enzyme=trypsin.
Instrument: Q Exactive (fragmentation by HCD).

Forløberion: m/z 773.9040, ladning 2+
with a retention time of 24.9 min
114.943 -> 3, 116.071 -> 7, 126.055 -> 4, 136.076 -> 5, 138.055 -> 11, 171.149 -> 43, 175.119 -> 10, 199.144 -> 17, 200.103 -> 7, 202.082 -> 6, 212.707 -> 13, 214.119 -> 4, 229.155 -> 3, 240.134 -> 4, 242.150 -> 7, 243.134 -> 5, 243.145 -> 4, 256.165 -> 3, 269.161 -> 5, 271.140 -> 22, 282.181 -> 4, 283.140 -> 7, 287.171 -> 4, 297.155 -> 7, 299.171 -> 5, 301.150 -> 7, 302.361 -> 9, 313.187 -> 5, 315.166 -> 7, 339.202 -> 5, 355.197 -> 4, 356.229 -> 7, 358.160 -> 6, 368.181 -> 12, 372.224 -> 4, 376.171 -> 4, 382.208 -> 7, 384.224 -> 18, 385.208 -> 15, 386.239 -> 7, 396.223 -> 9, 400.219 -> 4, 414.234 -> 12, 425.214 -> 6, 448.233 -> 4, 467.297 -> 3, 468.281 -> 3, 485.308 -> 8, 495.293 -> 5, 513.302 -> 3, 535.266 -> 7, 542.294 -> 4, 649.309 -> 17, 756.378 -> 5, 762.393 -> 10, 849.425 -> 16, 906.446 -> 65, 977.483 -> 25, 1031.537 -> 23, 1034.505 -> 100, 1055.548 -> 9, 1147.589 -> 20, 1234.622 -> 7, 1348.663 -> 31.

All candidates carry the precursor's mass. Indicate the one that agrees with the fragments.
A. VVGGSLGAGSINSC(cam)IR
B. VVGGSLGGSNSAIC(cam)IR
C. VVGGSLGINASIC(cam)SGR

The answer is A. Number of matched b and y ions: 17 for A, 12 for B and 11 for C.

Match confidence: firm
Labelled peaks:
y1: 175.119
y3: 448.233
y4: 535.266
y5: 649.309
y6: 762.393
y7: 849.425
y8: 906.446
y9: 977.483
y10: 1034.505
y11: 1147.589
y12: 1234.622
y14: 1348.663
b2: 199.144
b3: 256.165
b4: 313.187
b5: 400.219
b6: 513.302
b5-H2O: 382.208
b6-H2O: 495.293
a2: 171.149
a5: 372.224
a6: 485.308
internal NS: 202.082
internal VGG: 214.119
internal LGA: 242.150
internal SIN-H2O: 297.155
internal LGAG: 299.171
internal VGGS: 301.150
internal SIN: 315.166